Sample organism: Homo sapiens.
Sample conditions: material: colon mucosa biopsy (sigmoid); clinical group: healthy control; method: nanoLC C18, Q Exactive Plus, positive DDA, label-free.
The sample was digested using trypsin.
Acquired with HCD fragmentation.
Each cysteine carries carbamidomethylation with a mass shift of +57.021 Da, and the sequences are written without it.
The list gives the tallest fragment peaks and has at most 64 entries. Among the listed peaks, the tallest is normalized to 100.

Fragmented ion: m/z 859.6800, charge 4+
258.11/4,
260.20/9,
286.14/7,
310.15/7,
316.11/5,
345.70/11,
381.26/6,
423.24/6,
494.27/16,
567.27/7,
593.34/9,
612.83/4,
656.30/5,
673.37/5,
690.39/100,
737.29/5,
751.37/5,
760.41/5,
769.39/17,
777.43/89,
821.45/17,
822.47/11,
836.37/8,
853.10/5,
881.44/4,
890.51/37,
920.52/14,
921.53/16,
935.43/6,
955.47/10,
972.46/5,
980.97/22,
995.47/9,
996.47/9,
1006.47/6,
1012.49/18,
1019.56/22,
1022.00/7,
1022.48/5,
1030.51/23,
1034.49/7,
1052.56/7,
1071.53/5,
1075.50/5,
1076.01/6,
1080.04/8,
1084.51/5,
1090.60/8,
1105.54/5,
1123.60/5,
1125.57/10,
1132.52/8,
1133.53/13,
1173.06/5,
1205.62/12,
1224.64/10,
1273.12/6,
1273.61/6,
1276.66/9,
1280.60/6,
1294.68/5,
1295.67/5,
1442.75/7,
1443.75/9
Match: AHTTSTGLWGLVNNAGHNEVVADAELSPVATFR at M+1
Confidence: high
Mods: none; Monoisotopic mass: 3433.7015 Da; Intensity explained: 68%; Protein's organism: Homo sapiens; Order taken from the database: A1-T3, T4-G7, N13-E19, T31-R33
Fragment annotation: y3 (423.24) | y4 (494.27) | y5 (593.34) | y6 (690.39) | y6++ (345.70) | y7 (777.43) | y8 (890.51) | y9 (1019.56) | y10 (1090.60) | y11 (1205.62) | y12 (1276.66) | b3 (310.15) | b7 (656.30) | b8 (769.39) | b9 (955.47) | b10 (1012.49) | b11 (1125.57) | b12 (1224.64) | b12++ (612.83) | b19++ (980.97) | b20++ (1030.51) | b21++ (1080.04) | b23++ (1173.06) | b25++ (1273.12) | y6-NH3 (673.37) | y7-NH3 (760.41) | b8-H2O (751.37) | b19-NH3++ (972.46) | b20-NH3++ (1022.00) | b21-NH3++ (1071.53) | ADA internal (258.11) | DAE internal (316.11)